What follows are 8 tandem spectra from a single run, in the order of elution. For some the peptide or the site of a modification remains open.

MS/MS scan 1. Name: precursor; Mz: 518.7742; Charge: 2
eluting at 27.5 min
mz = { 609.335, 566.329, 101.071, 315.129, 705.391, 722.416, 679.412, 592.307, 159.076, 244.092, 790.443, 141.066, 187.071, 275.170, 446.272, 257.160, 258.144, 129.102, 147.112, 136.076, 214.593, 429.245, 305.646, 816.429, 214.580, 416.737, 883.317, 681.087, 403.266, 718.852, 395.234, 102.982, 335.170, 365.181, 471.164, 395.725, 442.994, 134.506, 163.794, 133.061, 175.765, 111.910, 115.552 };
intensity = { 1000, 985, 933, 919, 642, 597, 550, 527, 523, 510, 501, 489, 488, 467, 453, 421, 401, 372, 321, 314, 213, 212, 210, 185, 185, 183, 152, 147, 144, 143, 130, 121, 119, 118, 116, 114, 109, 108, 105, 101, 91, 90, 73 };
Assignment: ADQLYK(carb)QK
Match confidence: fairly high
Other contenders: none close
Labelled peaks:
609.335  y(4)
101.071  imm Q
315.129  b(3)
705.391  y(5)-NH3
722.416  y(5)
592.307  y(4)-NH3
159.076  a(2)
244.092  internal DQ
187.071  b(2)
275.170  y(2)
446.272  y(3)
257.160  y(2)-H2O
258.144  y(2)-NH3
129.102  y(1)-H2O
147.112  y(1)
136.076  imm Y
429.245  y(3)-NH3
335.170  internal YK(carb)

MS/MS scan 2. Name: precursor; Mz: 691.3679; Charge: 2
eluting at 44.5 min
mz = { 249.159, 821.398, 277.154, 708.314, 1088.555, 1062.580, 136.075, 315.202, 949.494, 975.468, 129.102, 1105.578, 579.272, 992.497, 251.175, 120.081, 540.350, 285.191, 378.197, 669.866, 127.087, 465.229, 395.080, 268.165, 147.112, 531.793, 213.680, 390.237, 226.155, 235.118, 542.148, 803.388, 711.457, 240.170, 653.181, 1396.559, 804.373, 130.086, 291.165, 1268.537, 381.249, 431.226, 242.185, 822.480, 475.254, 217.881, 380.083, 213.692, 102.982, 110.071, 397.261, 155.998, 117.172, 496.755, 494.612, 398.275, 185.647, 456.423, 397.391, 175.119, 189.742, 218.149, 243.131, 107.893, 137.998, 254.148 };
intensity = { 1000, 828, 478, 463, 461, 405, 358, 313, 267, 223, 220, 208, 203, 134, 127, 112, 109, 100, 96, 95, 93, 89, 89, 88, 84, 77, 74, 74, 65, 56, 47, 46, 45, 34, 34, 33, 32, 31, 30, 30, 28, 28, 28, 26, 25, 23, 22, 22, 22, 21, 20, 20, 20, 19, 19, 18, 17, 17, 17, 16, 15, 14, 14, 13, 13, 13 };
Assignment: YILK(ac)LENSSGSK isolated at M+1
Match confidence: high
Other contenders: none close
Labelled peaks:
249.159  a(2)
821.398  y(8)
277.154  b(2)
708.314  y(7)
136.075  imm Y
129.102  y(1)-H2O
579.272  y(6)
378.197  y(4)
465.229  y(5)
147.112  y(1)
390.237  b(3)
803.388  y(8)-H2O
804.373  y(8)-NH3
130.086  y(1)-NH3
291.165  y(3)
243.131  internal LE

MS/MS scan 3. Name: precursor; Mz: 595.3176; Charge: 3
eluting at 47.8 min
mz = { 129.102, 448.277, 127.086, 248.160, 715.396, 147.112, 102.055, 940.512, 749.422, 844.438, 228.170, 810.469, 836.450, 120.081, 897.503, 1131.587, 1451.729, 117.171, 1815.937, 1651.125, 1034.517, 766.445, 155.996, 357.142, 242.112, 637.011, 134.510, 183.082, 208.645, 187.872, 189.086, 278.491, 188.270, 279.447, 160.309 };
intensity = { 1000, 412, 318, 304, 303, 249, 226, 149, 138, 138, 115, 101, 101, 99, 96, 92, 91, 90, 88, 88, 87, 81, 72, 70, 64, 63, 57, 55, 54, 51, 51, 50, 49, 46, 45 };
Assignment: VKIDTSAESSK(ac)FSLTK isolated at M+1
Match confidence: fairly high
Other contenders: none close
Labelled peaks:
129.102  y(1)-H2O
448.277  y(4)
248.160  y(2)
715.396  b(7)
147.112  y(1)
102.055  imm E
844.438  b(8)
228.170  b(2)
120.081  imm F

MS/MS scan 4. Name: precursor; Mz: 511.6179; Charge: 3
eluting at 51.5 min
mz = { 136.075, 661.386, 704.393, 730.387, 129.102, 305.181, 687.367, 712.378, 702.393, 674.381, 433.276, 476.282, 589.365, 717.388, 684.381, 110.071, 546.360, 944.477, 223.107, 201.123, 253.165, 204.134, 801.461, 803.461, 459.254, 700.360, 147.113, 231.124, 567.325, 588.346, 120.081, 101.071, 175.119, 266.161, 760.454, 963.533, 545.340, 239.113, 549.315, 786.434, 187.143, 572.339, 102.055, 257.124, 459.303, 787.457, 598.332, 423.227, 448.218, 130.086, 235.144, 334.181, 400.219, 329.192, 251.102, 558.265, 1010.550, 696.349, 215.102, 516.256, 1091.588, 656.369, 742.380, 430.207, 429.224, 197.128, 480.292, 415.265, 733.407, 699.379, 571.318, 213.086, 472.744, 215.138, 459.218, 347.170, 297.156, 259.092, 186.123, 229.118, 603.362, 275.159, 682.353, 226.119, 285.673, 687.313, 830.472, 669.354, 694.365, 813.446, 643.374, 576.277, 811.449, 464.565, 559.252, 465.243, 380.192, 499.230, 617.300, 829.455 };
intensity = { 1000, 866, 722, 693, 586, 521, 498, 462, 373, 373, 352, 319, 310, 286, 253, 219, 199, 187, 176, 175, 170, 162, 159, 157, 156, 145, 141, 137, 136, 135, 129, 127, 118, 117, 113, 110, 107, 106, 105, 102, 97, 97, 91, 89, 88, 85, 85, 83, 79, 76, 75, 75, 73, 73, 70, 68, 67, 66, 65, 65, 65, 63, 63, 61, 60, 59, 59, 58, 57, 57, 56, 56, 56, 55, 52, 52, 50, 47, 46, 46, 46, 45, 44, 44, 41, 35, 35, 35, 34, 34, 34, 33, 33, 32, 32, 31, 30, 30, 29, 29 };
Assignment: KHTLSYVDIK(carb)TGK
Match confidence: fairly high
Other contenders: none close
Labelled peaks:
136.075  imm Y
704.393  y(6)
730.387  b(6)
129.102  y(1)-H2O
305.181  y(3)
687.367  y(6)-NH3
712.378  b(6)-H2O
702.393  a(6)
476.282  y(4)
589.365  y(5)
110.071  imm H
944.477  b(8)
223.107  internal SY-CO
201.123  internal LS
204.134  y(2)
801.461  a(7)
803.461  y(7)
459.254  y(4)-NH3
147.113  y(1)
567.325  b(5)
266.161  b(2)
239.113  internal HT
549.315  b(5)-H2O
786.434  y(7)-NH3
187.143  internal TL-CO
572.339  y(5)-NH3
130.086  y(1)-NH3
400.219  internal DIK(carb)
251.102  internal SY
215.102  internal VD
197.128  internal TL-H2O
480.292  b(4)
472.744  b(8)^2
215.138  internal TL
186.123  y(2)-H2O
229.118  internal DI
275.159  b(5)-H2O^2
694.365  y(12)-NH3^2
811.449  b(7)-H2O
829.455  b(7)

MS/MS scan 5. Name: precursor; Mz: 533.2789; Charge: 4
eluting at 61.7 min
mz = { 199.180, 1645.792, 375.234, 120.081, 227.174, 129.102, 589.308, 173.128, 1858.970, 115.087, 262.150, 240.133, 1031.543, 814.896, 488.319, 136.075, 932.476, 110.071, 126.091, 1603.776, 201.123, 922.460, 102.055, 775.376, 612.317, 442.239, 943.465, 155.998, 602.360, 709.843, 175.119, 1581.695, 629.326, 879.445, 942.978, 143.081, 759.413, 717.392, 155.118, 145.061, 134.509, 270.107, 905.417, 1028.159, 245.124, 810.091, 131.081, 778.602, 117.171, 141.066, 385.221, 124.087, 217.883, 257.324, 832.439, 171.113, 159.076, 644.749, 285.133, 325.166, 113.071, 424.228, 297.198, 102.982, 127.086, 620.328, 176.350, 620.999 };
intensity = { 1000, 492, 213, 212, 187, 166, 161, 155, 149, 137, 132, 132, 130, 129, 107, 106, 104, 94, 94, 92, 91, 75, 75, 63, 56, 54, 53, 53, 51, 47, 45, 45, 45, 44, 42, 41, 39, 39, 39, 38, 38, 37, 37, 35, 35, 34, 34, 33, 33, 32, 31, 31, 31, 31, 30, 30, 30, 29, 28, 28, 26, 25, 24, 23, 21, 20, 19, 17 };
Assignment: LLASIDIDHTQYK(ac)FGHTK isolated at M+1
Match confidence: fairly high
Other contenders: none close
Labelled peaks:
199.180  a(2)
120.081  imm F
227.174  b(2)
129.102  y(1)-H2O
589.308  y(5)
136.075  imm Y
932.476  b(16)-H2O^2
110.071  imm H
126.091  imm K(ac)-NH3
442.239  y(4)
759.413  y(6)
385.221  y(3)
424.228  y(4)-H2O

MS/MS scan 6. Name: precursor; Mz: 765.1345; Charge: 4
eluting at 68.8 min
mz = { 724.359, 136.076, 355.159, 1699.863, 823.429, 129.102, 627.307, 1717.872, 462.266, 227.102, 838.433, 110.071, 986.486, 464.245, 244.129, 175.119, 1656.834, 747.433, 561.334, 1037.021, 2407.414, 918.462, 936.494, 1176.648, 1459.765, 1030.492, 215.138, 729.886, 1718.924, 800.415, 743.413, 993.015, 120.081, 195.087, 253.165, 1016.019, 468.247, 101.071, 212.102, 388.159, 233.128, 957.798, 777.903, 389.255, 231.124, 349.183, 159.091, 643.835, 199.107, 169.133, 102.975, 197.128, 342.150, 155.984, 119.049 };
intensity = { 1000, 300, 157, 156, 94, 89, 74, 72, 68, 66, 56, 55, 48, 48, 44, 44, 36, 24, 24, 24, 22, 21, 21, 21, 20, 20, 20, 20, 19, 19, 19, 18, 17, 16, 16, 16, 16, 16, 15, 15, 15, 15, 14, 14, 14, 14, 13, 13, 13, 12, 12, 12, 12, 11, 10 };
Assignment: KFIWTNHK(ac)FN(deam)VSATPEQYVPYSTTR
Match confidence: low
Other contenders: KFIWTN(deam)HK(ac)FNVSATPEQYVPYSTTR (low)
Labelled peaks for the leading candidate:
724.359  y(6)
136.076  imm Y
355.159  internal PEQ
1699.863  b(14)-H2O
823.429  y(7)
627.307  y(5)
1717.872  b(14)
227.102  internal PE
110.071  imm H
986.486  y(8)
464.245  y(4)
175.119  y(1)
729.886  b(11)^2
120.081  imm F
101.071  imm Q
389.255  b(3)
159.091  imm W
199.107  internal TP
169.133  internal VP-CO
197.128  internal VP

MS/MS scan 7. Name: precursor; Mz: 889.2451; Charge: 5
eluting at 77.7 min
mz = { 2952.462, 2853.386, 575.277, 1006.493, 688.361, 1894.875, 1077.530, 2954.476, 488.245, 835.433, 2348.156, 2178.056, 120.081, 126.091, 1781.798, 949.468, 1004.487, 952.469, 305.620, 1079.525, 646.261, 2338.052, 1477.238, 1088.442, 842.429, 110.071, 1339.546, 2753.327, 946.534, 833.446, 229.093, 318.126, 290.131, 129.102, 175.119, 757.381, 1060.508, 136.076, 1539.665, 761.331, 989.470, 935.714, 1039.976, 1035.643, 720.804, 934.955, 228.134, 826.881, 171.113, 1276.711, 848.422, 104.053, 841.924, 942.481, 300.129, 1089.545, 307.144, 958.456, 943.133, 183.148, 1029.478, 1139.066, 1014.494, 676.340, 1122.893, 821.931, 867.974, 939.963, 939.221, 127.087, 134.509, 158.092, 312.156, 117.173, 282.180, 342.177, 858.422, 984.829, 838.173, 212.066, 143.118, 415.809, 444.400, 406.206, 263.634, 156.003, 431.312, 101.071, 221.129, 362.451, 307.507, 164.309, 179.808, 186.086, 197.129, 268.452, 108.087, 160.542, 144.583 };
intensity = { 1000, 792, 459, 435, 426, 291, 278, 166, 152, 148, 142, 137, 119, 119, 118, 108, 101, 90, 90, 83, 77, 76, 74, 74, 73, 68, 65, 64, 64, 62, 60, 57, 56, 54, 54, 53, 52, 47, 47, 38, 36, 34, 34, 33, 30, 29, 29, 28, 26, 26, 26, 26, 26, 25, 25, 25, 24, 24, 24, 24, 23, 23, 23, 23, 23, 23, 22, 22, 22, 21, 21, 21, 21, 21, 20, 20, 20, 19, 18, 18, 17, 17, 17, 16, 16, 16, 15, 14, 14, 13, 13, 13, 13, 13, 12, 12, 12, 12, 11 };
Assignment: C(cam)DVRDPDMVHNTVLELIK(ac)VAGHPDVVINNAAGNFISPSER isolated at M+1
Match confidence: fairly high
Other contenders: none close
Labelled peaks:
2952.462  b(26)
2853.386  b(25)
575.277  y(5)
1006.493  y(9)
688.361  y(6)
1894.875  b(16)
1077.530  y(10)
488.245  y(4)
835.433  y(7)
2348.156  b(20)
2178.056  b(18)
120.081  imm F
126.091  imm K(ac)-NH3
1781.798  b(15)
949.468  y(8)
1004.487  b(17)^2
646.261  b(5)
1088.442  b(9)
110.071  imm H
1339.546  b(11)
229.093  internal NN
175.119  y(1)
1060.508  y(10)-NH3
1539.665  b(13)
761.331  b(13)-H2O^2
989.470  y(9)-NH3
720.804  b(12)^2
228.134  internal IN
826.881  b(14)^2
171.113  internal VA
104.053  imm M
300.129  internal NNA
1089.545  b(18)^2
1139.066  b(19)^2
158.092  y(1)-NH3
312.156  internal PDV
342.177  internal INN
984.829  b(26)^3
143.118  imm K(ac)
186.086  internal NA

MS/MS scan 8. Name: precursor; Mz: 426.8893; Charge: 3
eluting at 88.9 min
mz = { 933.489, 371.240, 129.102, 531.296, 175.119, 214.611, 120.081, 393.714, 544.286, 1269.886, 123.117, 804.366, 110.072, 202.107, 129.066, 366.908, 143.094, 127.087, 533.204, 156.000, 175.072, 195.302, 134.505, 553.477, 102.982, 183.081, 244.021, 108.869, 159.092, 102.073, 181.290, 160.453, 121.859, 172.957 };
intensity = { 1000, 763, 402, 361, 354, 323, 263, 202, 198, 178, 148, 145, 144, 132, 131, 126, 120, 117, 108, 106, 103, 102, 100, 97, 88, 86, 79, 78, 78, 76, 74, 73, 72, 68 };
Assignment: SSK(ac)FGSRDPVR isolated at M+1
Match confidence: high
Other contenders: none close
Labelled peaks:
933.489  y(8)
371.240  y(3)
175.119  y(1)
120.081  imm F
393.714  y(7)^2
175.072  b(2)

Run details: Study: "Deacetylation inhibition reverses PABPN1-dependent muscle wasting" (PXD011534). The material is from Mus musculus. The study asks how reduced PABPN1 levels cause muscle wasting by comparing proteome and acetylome of mouse muscles expressing shRNA against PABPN1 with control muscles. Acetylated peptides were enriched with anti-acetyl-lysine beads and analysed alongside total proteomes. The sample: genotype: PABPN1 knockdown (shRNA); extract: acetyl-lysine peptide enrichment. Peptides were generated by digestion with trypsin. The instrument was Q Exactive.